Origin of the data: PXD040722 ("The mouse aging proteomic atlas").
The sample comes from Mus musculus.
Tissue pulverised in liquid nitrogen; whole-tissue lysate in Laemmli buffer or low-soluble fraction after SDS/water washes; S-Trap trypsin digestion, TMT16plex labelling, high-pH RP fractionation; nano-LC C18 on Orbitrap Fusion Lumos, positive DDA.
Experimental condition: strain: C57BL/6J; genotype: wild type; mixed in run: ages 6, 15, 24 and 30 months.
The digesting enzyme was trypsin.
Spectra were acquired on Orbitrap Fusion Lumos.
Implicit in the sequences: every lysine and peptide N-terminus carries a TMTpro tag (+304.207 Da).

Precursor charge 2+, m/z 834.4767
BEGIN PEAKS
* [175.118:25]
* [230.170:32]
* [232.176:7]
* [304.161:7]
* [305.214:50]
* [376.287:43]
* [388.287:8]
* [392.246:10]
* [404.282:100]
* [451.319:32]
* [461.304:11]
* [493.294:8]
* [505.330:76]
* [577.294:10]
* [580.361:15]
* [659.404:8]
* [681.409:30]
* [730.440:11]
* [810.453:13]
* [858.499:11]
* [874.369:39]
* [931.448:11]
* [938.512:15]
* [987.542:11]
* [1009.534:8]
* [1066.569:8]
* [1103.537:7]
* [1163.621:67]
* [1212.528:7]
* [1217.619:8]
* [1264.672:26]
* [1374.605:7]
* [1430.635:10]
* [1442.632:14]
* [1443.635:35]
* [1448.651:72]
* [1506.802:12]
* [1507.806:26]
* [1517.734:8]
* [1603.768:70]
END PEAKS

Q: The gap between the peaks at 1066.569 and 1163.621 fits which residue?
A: Observed difference: 97.052. Matching residue: proline (P). Residue mass: 97.053.

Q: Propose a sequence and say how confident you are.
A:
1. VTPGAQETEK: 0.99

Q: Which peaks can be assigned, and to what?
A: [(305.214, "tag ion"), (376.287, "a1"), (404.282, "b1"), (451.319, "y1"), (505.330, "b2"), (580.361, "y2"), (659.404, "b4"), (681.409, "y3"), (730.440, "b5"), (810.453, "y4"), (858.499, "b6"), (938.512, "y5"), (987.542, "b7"), (1066.569, "y7"), (1163.621, "y8"), (1264.672, "y9")]

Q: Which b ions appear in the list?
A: b1, b2, b4, b5, b6 and b7.

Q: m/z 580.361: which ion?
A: m/z 580.361 is labelled y2, which refers to the last 2 residues (EK), charge 1+.

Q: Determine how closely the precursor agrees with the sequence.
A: The computed m/z is 834.4766; the error is therefore +0.1 ppm.